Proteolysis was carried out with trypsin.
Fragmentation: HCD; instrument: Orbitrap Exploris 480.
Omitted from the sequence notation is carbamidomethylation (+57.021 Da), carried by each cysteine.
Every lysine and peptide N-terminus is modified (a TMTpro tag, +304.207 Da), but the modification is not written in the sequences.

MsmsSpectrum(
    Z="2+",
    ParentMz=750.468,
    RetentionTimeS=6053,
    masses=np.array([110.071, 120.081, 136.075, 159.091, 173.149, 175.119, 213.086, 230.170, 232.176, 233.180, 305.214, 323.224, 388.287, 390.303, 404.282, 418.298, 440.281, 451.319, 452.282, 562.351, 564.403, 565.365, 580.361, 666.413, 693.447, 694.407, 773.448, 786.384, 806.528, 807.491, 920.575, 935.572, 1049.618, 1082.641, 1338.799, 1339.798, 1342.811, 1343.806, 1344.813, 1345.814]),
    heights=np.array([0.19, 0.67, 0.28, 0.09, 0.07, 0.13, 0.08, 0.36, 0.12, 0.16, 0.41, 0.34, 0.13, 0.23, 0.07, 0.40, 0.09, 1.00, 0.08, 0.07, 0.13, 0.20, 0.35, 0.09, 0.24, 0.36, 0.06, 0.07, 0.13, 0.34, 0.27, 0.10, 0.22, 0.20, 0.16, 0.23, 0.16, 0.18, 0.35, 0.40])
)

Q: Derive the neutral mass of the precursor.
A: 1498.921 Da [(m/z − 1.00728) × 2].

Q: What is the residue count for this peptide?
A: 7 residues.

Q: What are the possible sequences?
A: IFEILEK (prob. 95%)

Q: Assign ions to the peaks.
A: 120.081 is immonium F, 305.214 is intact tag, 390.303 is a1, 418.298 is b1, 451.319 is y1, 562.351 is y2-H2O, 565.365 is b2, 580.361 is y2, 666.413 is a3, 693.447 is y3, 694.407 is b3, 806.528 is y4, 807.491 is b4, 920.575 is b5, 935.572 is y5, 1049.618 is b6, 1082.641 is y6

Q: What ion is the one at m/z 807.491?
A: m/z 807.491 is due to b4, that is, the first 4 residues (IFEI), charge 1+.

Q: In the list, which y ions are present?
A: y1, y2, y3, y4, y5 and y6.

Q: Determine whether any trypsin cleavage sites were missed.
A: Missed cleavages: none.

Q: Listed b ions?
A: b1, b2, b3, b4, b5 and b6.